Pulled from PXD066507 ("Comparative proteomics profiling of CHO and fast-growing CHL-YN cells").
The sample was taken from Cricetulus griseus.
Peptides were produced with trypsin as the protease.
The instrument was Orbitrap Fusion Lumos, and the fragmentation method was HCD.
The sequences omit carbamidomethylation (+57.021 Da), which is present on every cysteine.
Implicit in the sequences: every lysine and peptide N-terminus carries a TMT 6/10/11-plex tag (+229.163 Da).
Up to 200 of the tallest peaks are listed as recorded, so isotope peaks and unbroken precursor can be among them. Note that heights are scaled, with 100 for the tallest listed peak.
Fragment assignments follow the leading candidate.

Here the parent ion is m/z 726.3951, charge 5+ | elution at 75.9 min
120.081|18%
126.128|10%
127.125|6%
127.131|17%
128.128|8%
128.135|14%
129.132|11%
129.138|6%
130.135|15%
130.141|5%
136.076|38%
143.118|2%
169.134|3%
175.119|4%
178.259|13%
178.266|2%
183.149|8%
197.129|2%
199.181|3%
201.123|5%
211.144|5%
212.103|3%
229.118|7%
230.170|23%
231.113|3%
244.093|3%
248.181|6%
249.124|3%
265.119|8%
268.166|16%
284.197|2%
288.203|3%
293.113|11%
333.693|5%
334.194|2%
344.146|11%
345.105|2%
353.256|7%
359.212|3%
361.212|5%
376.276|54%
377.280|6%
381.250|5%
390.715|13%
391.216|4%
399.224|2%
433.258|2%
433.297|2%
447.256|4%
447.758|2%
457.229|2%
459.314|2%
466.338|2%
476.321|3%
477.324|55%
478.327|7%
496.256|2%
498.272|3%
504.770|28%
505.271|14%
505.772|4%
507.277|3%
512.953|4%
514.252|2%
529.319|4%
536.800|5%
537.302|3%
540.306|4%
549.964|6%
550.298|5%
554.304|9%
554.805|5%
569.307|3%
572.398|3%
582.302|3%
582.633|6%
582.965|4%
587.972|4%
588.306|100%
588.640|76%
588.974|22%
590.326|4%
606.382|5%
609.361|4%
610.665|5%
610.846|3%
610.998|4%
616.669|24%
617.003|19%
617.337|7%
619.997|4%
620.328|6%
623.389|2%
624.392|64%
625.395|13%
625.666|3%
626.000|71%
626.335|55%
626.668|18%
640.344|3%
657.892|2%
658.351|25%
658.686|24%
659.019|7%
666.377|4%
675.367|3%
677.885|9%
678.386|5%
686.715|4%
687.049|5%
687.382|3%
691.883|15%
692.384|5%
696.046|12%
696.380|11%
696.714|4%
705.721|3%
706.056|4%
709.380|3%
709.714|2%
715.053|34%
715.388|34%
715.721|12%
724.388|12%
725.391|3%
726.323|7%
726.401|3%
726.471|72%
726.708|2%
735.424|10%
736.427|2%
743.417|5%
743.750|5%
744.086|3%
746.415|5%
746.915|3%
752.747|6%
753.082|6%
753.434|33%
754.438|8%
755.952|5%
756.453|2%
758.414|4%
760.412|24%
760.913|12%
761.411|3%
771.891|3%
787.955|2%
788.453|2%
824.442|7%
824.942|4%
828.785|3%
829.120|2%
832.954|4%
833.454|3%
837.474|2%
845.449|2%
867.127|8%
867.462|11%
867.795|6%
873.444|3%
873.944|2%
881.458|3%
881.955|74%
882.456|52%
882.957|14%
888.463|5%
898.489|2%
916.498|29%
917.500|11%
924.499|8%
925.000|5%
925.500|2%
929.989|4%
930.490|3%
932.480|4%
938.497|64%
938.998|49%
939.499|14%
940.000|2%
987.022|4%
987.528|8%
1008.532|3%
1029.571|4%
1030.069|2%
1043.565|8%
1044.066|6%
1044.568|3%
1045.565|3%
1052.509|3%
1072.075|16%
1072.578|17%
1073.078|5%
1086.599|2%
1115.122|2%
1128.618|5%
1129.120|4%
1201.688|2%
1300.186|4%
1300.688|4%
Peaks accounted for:
  588.306 b14^3+
  588.640 b14^3+ isotope
  881.955 b14^2+
  626.000 b15^3+
  938.497 b15^2+
  624.392 y3
  477.324 y2
  626.335 b15^3+ isotope
  376.276 y1
  882.456 b14^2+ isotope
  938.998 b15^2+ isotope
  136.076 immonium Y
  715.053 b18^3+
  715.388 b18^3+ isotope
  753.434 y4
  916.498 b6
  658.351 b16^3+
  760.412 b12^2+
  658.686 b16^3+ isotope
  230.170 tag ion
  588.974 b14^3+ 2nd isotope
  626.668 b15^3+ 2nd isotope
  120.081 immonium F
  1072.578 b18^2+ isotope
  127.131 reporter ion
  1072.075 b18^2+
  268.166 int PLG
  691.883 b11^2+
  130.135 reporter ion
  939.499 b15^2+ 2nd isotope
  882.957 b14^2+ 2nd isotope
  128.135 reporter ion
  625.395 y3 isotope
  715.721 b18^3+ 2nd isotope
  760.913 b12^2+ isotope
  696.046 b17^3+
  129.132 reporter ion
  867.462 b22^3+ isotope
  344.146 int LDD
  917.500 b6 isotope
  293.113 int YE
  696.380 b17^3+ isotope
  735.424 y4-H2O
  126.128 reporter ion
  128.128 reporter ion
  265.119 int YE-CO
  754.438 y4 isotope
  867.127 b22^3+
  987.528 b16^2+ isotope
  183.149 int LP-CO
  1043.565 b17^2+
  824.442 b13^2+
  478.327 y2 isotope
  659.019 b16^3+ 2nd isotope
  229.118 int DL
  549.964 b13^3+
  1044.066 b17^2+ isotope
  129.138 reporter ion
  752.747 b19^3+
  753.082 b19^3+ isotope
  867.795 b22^3+ 2nd isotope
  377.280 y1 isotope
  127.125 reporter ion
  692.384 b11^2+ isotope
  550.298 b13^3+ isotope
  201.123 int DL-CO
  1073.078 b18^2+ 2nd isotope
  381.250 int LPLG
  536.800 b7^2+
  211.144 int LP
  606.382 y3-H2O
  1128.618 b19^2+
  361.212 b1
  130.141 reporter ion
  1300.688 b22^2+ isotope
  1129.120 b19^2+ isotope
  987.022 b16^2+
  1300.186 b22^2+
  696.714 b17^3+ 2nd isotope
  929.989 b15-NH3^2+
  824.942 b13^2+ isotope
  609.361 int PLGLLD
  761.411 b12^2+ 2nd isotope
  873.444 b14-NH3^2+
  1044.568 b17^2+ 2nd isotope
  249.124 int FT
  640.344 b4
  828.785 b21^3+
  498.272 b2
  244.093 int QD
  569.307 b3
  212.103 int PGG
  537.302 b7^2+ isotope
  231.113 int FT-H2O
  507.277 b12^3+
  930.490 b15-NH3^2+ isotope
  829.120 b21^3+ isotope
  898.489 b6-H2O
  457.229 int LLDD
  284.197 int LGL
  873.944 b14-NH3^2+ isotope
  459.314 y2-H2O
  736.427 y4-H2O isotope
  433.258 int YIR
  399.224 int GLLD
  940.000 b15^2+ 3rd isotope
Plausible peptides:
1) MHAAYIRPGGVHQDLPLGLLDDIYEFTK (confident)
Modified residues: only the fixed ones
Formula: C161[13C]8H261N39[15N]2O45S
Theoretical neutral mass: 3626.9325 Da
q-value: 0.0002
Stretches of unproven order: Y5-I6, P8-V11, L20-D21, I23-Y24